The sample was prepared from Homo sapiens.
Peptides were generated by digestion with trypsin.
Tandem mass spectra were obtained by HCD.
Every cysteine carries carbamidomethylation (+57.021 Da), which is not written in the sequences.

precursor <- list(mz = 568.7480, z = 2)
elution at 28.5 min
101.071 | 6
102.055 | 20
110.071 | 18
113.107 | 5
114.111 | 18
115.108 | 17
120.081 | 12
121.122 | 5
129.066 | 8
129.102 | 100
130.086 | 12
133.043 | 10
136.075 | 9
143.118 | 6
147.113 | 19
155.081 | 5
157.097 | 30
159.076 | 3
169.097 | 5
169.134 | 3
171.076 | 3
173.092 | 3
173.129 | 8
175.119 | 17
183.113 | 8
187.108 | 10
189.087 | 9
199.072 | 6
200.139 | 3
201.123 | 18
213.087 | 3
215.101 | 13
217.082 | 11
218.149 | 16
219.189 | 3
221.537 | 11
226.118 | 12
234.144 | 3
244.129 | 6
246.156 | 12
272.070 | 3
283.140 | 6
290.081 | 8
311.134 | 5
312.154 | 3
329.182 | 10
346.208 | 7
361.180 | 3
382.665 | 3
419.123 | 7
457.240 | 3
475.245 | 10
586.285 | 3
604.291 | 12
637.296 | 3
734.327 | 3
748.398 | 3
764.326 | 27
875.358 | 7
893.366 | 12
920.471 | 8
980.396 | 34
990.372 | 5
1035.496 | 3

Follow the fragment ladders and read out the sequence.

The precursor is at m/z 568.7480, its charge is 2+, and its neutral mass is 1135.481 Da.

y series, C-terminal end first, starting from the mass of water plus a proton (19.018):
y1 147.113: +128.095 = K
y2 218.149: +71.036 = A
y3 346.208: +128.059 = Q
y5 604.291: +258.083 = tentatively E + E
y6 764.326: +160.035 = C(+57.02)
y7 893.366: +129.040 = E
y8 980.396: +87.030 = S
From the last y ion up to MH+: 156.09 = possibly R, or G + V (order not shown)

Series: b; read from: N-terminus; start: a proton (1.007):
b 157.097: +156.090 = possibly R, or G + V (order not shown)
b 244.129: +87.032 = S
b 990.372: +746.243 = a gap (residues unknown)
From the last b ion to the whole peptide (MH+ - H2O): 128.11 = K

Together the steps give [156.090 Da]SEC[258.083 Da]QAK, with each open stretch written as its mass.

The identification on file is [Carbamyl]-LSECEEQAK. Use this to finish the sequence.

156.090 = [Carbamyl]-L (calculated 156.090)
258.083 = EE (calculated 258.085)
Total: 1135.482 Da calculated, 1135.481 Da from the precursor.

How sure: very high
Marked peaks: y1 147.113; y2 218.149; y3 346.208; y5 604.291; y6 764.326; y6(2+) 382.665; y7 893.366; y8 980.396; b1 157.097; b2 244.129; b8 990.372; y1-NH3 130.086; y2-H2O 200.139; y2-NH3 201.123; y3-NH3 329.182; y4-H2O 457.240; y5-H2O 586.285; y7-H2O 875.358; b2-H2O 226.118; a1 129.102; int(SE-CO) 189.087; int(SE-H2O) 199.072; int(SE) 217.082; int(EC-H2O) 272.070; int(EC) 290.081; int(ECE) 419.123; immonium Q 101.071; immonium E 102.055; immonium C(cam) 133.043